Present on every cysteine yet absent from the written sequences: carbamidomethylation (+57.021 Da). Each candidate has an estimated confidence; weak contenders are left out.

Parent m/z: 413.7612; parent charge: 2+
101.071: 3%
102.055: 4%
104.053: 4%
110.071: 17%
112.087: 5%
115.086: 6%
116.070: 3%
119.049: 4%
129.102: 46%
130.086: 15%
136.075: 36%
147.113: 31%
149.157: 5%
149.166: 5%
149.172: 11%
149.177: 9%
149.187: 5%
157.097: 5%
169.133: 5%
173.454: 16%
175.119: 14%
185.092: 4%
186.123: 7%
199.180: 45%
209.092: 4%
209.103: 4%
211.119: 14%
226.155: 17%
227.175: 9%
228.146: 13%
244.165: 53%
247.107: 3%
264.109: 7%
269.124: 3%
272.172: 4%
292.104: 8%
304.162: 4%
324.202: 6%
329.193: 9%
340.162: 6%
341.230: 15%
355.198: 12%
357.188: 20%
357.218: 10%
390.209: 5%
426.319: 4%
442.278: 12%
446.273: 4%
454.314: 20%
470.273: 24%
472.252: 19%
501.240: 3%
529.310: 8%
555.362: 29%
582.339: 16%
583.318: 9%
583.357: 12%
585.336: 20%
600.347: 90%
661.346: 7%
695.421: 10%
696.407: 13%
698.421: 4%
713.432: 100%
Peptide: ILAREPK, 0.99
PTMs: none
Elemental formula: C37H67N11O10
Calculated monoisotopic mass: 825.5072 Da
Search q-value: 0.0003
From protein: GMP synthase [glutamine-hydrolyzing] (guaA, Q8RDR4)
Location: 42-48
Organism: Fusobacterium nucleatum
Observed mass: 825.508 Da
Interpreted peaks:
- 102.055: immonium E
- 112.087: immonium R-NH3
- 129.102: y1-H2O
- 130.086: y1-NH3
- 147.113: y1
- 199.180: a2
- 226.155: y2-H2O
- 227.175: b2
- 228.146: int. AR
- 244.165: y2
- 341.230: int. LAR
- 355.198: y3-H2O
- 357.188: int. ARE
- 357.218: y6^2+
- 426.319: a4
- 454.314: b4
- 470.273: int. LARE
- 529.310: y4
- 555.362: a5
- 582.339: y5-H2O
- 583.318: y5-NH3
- 583.357: b5
- 600.347: y5
- 695.421: y6-H2O
- 696.407: y6-NH3
- 713.432: y6

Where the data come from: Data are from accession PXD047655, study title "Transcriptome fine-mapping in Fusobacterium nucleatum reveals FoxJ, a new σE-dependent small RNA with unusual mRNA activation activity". Derived from Fusobacterium nucleatum subsp. nucleatum ATCC 23726. Recorded for this sample: strain: ATCC 23726; material: cells; genome: NZ_CP028109.1. The protease used was trypsin. The measurements used Orbitrap Fusion as the mass spectrometer and HCD for fragmentation.